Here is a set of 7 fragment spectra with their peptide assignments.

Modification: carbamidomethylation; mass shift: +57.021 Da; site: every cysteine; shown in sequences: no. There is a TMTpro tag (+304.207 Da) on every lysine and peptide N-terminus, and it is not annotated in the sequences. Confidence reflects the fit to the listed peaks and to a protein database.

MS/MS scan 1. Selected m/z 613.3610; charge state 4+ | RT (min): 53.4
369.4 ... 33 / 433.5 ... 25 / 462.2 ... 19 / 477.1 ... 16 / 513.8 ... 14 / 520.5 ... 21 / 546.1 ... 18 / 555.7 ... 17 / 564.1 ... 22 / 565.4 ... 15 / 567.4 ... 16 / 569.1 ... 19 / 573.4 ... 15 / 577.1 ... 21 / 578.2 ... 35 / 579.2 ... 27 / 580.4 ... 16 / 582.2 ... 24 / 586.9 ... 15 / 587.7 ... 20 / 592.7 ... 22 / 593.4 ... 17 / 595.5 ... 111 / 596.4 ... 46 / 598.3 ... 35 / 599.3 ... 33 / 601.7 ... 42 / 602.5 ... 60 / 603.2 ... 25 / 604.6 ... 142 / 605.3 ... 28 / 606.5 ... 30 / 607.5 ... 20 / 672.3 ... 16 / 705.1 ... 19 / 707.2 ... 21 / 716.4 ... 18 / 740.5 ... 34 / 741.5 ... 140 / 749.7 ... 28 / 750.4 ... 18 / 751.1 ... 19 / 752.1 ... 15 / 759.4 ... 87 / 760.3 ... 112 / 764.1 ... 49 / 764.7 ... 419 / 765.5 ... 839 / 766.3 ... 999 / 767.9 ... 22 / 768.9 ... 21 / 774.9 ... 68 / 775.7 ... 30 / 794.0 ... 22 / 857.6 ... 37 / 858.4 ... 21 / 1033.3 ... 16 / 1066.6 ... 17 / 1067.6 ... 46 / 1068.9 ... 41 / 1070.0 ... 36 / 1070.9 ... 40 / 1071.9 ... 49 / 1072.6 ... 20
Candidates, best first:
1. KQSSSSTTSQGGVKR, 90%
Peak labels:
mz,ion
759.4,b14^3
857.6,y14^2

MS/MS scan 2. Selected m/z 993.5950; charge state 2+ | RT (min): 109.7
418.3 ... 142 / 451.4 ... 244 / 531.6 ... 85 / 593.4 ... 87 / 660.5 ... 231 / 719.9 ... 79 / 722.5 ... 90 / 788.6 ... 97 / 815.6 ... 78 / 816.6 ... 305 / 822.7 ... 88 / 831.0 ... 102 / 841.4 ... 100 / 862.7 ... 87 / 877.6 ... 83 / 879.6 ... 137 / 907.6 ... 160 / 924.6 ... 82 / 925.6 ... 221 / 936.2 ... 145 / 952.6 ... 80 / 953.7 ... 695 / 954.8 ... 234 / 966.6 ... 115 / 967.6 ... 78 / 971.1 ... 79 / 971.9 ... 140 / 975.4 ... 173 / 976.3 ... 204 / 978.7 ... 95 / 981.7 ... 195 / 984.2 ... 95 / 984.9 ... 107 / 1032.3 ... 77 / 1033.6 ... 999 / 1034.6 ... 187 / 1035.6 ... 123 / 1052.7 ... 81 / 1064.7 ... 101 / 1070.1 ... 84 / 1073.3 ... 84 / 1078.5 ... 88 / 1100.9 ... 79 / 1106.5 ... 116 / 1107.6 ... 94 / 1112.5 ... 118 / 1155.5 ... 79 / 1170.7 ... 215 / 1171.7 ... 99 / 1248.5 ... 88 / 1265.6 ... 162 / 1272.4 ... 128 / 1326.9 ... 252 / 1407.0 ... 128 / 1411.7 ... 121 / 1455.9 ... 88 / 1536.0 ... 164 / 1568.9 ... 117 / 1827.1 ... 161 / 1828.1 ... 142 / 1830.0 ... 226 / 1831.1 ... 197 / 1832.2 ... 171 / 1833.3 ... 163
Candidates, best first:
1. LIEGVHPGSLVEK, 99%
Peak labels:
mz,ion
1033.6,y7
953.7,b6
816.6,b5
1326.9,y10
451.4,y1
954.8,b6 M+1
660.5,b3
925.6,a6
1170.7,y8
1034.6,y7 M+1
1536.0,b12
418.3,b1
879.6,y5
1407.0,b11
1568.9,y12
984.9,precursor-H2O^2
1171.7,y8 M+1
788.6,a5
1455.9,y11
531.6,b2

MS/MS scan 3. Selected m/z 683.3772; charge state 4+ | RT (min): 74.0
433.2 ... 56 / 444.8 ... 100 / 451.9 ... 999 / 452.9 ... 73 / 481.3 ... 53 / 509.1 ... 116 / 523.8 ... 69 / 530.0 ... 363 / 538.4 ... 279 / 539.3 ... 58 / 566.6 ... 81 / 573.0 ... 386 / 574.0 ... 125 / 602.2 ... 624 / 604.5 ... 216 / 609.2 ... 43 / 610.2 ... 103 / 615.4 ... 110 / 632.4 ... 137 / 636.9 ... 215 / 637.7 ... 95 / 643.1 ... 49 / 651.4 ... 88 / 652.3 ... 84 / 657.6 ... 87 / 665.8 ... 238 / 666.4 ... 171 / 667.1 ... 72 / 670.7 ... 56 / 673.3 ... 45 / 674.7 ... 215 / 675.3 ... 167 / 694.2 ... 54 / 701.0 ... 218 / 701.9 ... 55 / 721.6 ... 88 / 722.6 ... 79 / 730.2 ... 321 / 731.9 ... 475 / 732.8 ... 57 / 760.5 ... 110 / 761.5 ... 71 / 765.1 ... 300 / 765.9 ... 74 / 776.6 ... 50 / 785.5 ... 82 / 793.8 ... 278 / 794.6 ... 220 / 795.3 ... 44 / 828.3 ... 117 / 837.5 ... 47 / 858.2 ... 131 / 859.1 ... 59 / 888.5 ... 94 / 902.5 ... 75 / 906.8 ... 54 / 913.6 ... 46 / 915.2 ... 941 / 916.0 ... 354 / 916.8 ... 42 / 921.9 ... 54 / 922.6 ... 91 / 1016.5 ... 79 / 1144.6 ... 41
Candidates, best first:
1. QAQQQQQQQQGSRPPGLSK, 99%
Peak labels:
mz,ion
451.9,y6^2
915.2,b13^2
602.2,y9^2
530.0,y12^3 or y7^2
730.2,y11^2
765.1,b10^2
538.4,y2
793.8,b11^2 or y12^2
665.8,y10^2
701.0,b9^2
632.4,b3
858.2,y13^2
615.4,b3-NH3 or y14^3
760.5,b4
888.5,b5
651.4,y3
1016.5,b6
902.5,y6
539.3,y2 M+1
433.2,b1
1144.6,b7

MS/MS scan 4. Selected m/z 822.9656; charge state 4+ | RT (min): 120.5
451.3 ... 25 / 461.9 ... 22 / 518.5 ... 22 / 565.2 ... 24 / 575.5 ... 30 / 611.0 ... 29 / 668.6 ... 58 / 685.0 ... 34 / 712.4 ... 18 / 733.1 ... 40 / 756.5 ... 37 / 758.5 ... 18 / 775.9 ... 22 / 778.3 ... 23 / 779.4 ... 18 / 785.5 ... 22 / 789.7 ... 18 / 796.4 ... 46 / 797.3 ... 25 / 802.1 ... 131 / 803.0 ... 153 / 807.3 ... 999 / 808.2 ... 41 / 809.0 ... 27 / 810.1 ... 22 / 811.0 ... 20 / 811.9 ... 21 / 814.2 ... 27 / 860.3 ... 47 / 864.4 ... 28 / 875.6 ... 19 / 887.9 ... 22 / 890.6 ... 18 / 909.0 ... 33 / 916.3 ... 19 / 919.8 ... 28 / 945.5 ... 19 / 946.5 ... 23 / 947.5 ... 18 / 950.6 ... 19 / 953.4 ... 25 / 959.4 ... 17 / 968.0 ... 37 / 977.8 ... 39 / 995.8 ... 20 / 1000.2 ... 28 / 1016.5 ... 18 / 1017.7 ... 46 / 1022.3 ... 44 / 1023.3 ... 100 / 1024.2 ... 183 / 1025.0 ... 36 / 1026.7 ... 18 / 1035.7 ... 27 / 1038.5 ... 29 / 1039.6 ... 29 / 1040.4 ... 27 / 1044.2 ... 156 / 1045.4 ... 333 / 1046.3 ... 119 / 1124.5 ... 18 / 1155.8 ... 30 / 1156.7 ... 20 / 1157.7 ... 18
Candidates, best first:
1. KGQLNADEISLRPAQSFLM[Oxidation]NK, 90%
Peak labels:
mz,ion
807.3,y4-H2O
1017.7,b4-H2O
808.2,y4-H2O M+1
756.5,y10^2
1035.7,b4
451.3,y1

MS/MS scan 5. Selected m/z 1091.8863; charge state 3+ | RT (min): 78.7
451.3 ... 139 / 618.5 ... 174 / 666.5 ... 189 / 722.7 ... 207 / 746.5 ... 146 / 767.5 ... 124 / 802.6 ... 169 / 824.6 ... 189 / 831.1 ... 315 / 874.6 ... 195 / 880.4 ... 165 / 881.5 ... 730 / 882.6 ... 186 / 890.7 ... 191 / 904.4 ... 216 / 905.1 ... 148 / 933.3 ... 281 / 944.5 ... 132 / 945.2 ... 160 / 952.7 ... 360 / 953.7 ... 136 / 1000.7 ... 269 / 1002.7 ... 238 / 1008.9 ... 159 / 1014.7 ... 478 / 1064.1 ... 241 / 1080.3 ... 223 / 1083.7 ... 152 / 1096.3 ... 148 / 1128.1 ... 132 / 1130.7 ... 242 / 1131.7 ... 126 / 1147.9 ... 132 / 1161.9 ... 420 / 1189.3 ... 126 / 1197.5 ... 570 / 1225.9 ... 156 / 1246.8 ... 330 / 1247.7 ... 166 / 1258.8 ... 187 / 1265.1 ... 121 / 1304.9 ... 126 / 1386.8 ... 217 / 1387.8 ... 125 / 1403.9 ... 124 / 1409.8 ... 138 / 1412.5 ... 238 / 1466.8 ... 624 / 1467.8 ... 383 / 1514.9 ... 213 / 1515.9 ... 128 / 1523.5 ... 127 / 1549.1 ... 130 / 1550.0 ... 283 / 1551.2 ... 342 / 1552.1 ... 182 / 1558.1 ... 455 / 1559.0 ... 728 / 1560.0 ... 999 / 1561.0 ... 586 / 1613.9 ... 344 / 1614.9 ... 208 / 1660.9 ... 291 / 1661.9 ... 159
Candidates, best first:
1. GQQQQQQQQGAVGHGYYMAGGTSQK, 99%
Peak labels:
mz,ion
881.5,y6
1466.8,y11
1197.5,b19^2
1014.7,b16^2
1161.9,b18^2
1467.8,y11 M+1
952.7,y7
1613.9,b12
1246.8,y9
831.1,y13^2
1660.9,y13
933.3,b15^2
1130.7,b7
1002.7,b6
1412.5,b24^2
1386.8,b9
1514.9,b11
1614.9,b12 M+1
722.7,b10^2
874.6,b5
824.6,y5
666.5,y3
1258.8,b8
882.6,y6 M+1
618.5,b3
802.6,y12^2
1247.7,y9 M+1
1661.9,y13 M+1
1008.9,y17^2
1225.9,b20^2
1083.7,y8
1096.3,b17^2
746.5,b4
451.3,y1
1409.8,y10
953.7,y7 M+1
944.5,y16^2
1515.9,b11 M+1
1304.9,b22^2
1131.7,b7 M+1
1387.8,b9 M+1
767.5,y4
1265.1,y21^2

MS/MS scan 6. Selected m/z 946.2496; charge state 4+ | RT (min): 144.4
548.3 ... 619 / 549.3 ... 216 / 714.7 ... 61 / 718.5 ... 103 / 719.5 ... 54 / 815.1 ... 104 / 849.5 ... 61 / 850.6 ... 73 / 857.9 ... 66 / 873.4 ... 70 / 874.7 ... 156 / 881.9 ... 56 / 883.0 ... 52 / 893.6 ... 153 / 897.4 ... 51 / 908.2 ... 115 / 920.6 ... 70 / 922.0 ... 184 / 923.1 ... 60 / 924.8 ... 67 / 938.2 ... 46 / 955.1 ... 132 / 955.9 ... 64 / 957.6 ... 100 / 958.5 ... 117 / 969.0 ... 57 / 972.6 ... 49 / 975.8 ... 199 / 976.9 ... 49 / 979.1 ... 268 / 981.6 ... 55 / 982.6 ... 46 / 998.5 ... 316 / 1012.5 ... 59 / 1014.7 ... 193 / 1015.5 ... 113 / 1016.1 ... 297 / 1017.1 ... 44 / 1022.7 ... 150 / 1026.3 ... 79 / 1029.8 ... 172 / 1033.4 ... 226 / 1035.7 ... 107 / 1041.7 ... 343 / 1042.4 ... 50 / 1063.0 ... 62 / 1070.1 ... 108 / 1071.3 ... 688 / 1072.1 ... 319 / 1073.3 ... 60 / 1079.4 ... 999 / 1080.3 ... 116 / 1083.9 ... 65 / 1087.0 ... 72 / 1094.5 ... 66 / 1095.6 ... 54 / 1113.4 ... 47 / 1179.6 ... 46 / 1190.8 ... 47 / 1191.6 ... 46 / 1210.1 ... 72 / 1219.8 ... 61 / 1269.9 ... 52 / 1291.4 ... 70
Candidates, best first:
1. LQVEHPCTEMVADVNLPAAQLQIAMGIPLYR, 90%
Peak labels:
mz,ion
1071.3,b16^2
548.3,y4
1033.4,y9 or y19-H2O^2
549.3,y4 M+1
1014.7,b15^2
893.6,b5-H2O
908.2,b13^2
1015.5,y9-H2O
815.1,b11^2
718.5,y6
957.6,b14^2
920.6,y8
849.5,y7
719.5,y6 M+1
1190.8,b19^2

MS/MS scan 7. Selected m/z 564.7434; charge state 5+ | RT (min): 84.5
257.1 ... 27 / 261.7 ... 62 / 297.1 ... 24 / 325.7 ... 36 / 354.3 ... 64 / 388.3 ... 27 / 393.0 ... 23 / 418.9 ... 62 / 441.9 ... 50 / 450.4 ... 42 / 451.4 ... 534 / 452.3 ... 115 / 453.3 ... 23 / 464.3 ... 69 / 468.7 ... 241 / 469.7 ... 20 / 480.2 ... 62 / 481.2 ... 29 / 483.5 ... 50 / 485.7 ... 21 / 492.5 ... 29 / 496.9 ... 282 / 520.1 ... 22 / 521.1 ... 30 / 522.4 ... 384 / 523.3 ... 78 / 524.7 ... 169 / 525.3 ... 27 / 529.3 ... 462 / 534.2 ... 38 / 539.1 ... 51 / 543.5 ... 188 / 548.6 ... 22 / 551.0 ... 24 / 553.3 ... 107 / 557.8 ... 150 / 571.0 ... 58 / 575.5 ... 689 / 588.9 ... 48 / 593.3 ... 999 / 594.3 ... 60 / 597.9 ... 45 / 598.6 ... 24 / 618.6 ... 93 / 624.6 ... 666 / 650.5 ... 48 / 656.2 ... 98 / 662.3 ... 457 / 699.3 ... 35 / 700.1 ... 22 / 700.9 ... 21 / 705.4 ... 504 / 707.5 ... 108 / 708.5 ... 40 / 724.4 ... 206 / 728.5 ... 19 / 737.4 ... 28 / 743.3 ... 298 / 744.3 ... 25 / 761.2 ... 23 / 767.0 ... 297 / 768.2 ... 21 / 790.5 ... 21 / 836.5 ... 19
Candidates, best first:
1. VKETQEDKLEGGAAK, 99%
Peak labels:
mz,ion
593.3,y3
575.5,y3-H2O
624.6,b8^3
451.4,y1
705.4,b10^3
522.4,y2
743.3,b12^3
767.0,b13^3
724.4,b11^3
452.3,y1 M+1
707.5,y5
656.2,y13-H2O^3 or b9-H2O^3
523.3,y2 M+1
594.3,y3 M+1
650.5,y4
708.5,y5 M+1

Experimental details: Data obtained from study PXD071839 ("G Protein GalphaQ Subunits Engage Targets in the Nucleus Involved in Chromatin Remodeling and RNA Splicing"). Sample origin: Homo sapiens. Biotin labeling (500 µM, 1 h), streptavidin pulldown, on-bead trypsin digestion, TMT10plex labeling, high-pH reversed-phase fractionation into 8 fractions; nano-LC C18 on Orbitrap Fusion with multinotch SPS-MS3; Proteome Discoverer 2.4. Sample details: strain: HEK293A; material: cells; extract: streptavidin pulldown of biotinylated proteins; multiplexed conditions: Galphaq(Q209L)-TurboID, Galphaq(wild type)-TurboID, TurboID-CaaX control. For digestion, trypsin was used. Measured on Orbitrap Fusion (CID). Fragments were measured at unit resolution, so match them within 0.5 m/z.